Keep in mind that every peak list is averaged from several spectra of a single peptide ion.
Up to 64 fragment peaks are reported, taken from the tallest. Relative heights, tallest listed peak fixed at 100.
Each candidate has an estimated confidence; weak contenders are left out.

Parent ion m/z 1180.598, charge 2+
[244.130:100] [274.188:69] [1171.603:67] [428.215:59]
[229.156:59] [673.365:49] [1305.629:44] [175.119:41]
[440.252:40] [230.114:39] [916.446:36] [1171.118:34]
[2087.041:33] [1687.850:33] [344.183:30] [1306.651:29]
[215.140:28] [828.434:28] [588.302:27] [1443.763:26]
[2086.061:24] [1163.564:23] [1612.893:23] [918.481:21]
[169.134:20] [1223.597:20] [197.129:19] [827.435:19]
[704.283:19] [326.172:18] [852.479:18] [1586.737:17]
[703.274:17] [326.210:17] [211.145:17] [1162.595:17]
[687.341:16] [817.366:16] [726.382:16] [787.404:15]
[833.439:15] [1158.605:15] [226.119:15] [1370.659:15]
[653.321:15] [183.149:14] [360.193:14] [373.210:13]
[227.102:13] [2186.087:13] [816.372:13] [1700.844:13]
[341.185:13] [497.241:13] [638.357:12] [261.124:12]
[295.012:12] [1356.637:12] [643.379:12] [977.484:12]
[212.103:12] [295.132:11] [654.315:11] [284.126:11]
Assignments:
175.119  y1
261.124  b2
274.188  y2
326.172  internal ITE-H2O
344.183  internal ITE
360.193  b3
643.379  b6
673.365  y6
1171.603  prec-H2O++
1356.637  y11-H2O
1443.763  b12
1586.737  y13-H2O
1687.850  b14
2186.087  b19
Possible identities:
  YPVVALITEWRDEN[Deamidated]GNVEVR - 0.90
Modified residues: deamidation on N14
Chemical formula: C105H162N28O34
Explained intensity: 27%
Bond coverage: 7 of 19
Protein match: CTP synthase (pyrG, P0A7E5)
Position in protein: 410-429
Protein's organism: Escherichia coli
Order not shown by the fragments: Y1-P2, V4-L6, I7-D12, E13-N14, G15-E18

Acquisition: Derived from Escherichia coli. Fragmentation mode: HCD.